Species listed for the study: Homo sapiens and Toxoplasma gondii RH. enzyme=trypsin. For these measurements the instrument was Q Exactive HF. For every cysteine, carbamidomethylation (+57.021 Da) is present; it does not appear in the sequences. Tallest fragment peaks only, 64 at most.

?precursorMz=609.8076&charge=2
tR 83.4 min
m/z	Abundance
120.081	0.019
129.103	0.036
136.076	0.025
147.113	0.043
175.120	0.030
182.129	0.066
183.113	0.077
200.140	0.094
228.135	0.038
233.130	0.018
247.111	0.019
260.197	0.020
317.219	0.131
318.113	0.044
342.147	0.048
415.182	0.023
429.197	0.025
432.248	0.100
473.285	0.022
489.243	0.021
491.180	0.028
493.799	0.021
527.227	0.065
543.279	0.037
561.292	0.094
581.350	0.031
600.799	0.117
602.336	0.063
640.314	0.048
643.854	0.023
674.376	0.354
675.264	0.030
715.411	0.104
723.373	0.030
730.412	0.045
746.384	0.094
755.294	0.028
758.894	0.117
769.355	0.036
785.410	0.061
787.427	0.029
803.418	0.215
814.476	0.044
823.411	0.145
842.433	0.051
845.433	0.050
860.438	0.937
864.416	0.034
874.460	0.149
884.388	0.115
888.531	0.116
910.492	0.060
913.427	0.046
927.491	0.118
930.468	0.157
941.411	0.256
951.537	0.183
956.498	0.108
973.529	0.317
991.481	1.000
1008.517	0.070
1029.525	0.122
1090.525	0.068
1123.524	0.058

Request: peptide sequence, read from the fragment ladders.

At charge 2+, a precursor m/z of 609.8076 gives a neutral mass of 1217.601 Da.

We read the y series from the C-terminus, starting from water plus a proton (19.018):
y1 147.113: +128.095 = K
y2 260.197: +113.084 = L/I
y3 317.219: +57.022 = G
y4 432.248: +115.029 = D
y5 561.292: +129.044 = E
y6 674.376: +113.084 = L/I
y7 803.418: +129.042 = E
y8 860.438: +57.020 = G
y9 991.481: +131.043 = M
Step from the last y ion to MH+: 227.13 = a gap, perhaps A + R, or L/I + N, or Q + V

From these steps alone: <227.13>MGELEDGLK. L is written for L/I.

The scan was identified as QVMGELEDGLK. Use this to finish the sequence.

QV weighs 227.127, for the gap of 227.13.
The peptide's calculated mass is 1217.596 Da.

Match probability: 99%
Identified fragments: 991.481 is y9, 860.438 is y8, 674.376 is y6, 941.411 is b9-H2O, 803.418 is y7, 317.219 is y3, 600.799 is p-H2O++, 884.388 is b8-H2O, 432.248 is y4, 200.140 is a2, 561.292 is y5, 527.227 is b5-H2O, 785.410 is y7-H2O, 842.433 is y8-H2O, 640.314 is b6-H2O, 342.147 is b3-NH3, 318.113 is internal MGE, 147.113 is y1, 228.135 is b2, 543.279 is y5-H2O, 129.103 is y1-H2O, 769.355 is b7-H2O, 429.197 is internal GELE, 415.182 is internal LEDG, 260.197 is y2